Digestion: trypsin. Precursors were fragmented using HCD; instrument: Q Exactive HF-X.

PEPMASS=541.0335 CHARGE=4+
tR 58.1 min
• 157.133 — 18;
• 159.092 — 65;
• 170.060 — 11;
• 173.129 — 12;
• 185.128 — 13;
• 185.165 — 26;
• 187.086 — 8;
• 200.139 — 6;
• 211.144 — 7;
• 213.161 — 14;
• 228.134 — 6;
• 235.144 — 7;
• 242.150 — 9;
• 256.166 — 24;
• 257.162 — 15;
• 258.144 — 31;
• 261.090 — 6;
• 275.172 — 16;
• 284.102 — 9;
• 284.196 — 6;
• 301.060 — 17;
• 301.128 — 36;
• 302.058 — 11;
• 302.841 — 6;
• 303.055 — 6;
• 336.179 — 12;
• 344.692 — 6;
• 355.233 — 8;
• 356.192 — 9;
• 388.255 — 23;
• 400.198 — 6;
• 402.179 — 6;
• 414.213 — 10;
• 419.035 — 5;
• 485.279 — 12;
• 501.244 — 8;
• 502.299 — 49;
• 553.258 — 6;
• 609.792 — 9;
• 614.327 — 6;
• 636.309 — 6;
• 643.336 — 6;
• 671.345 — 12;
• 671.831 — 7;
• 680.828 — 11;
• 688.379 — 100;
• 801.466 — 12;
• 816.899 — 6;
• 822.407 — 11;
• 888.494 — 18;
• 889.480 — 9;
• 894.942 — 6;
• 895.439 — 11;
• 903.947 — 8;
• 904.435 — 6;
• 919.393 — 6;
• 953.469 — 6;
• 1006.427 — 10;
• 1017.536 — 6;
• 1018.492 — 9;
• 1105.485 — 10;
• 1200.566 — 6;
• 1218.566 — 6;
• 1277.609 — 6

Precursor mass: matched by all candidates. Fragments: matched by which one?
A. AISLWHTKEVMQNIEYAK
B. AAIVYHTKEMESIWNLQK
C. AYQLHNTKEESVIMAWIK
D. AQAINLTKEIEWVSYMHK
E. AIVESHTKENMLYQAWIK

B
b and y ions matched to peaks: 2 for A, 15 for B, 0 for C, 1 for D and 3 for E.

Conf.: firm
Peaks accounted for: y5+ 688.379; immonium W 159.092; y4+ 502.299; internal YH 301.128; y2-NH3+ 258.144; internal IV-CO 185.165; b3+ 256.166; y3+ 388.255; y7+ 888.494; internal AI-CO 157.133; y2+ 275.172; y2-H2O+ 257.162; internal IV 213.161; internal AI 185.128; y6+ 801.466; y4-NH3+ 485.279; y5-NH3+ 671.345; y5-NH3++ 336.179; y13++ 822.407; y14-NH3++ 895.439; b12++ 680.828; internal IWN 414.213; internal LQ 242.150; internal NLQ 356.192; internal VYHT 501.244; b4+ 355.233; y14++ 903.947; b12-H2O++ 671.831; internal NL 228.134; internal VYH 400.198; y15++ 953.469; internal EM 261.090; internal NL-CO 200.139; y8+ 1017.536; internal AIV 284.196; y10+ 1277.609; internal YHT 402.179; y14-H2O++ 894.942; y5++ 344.692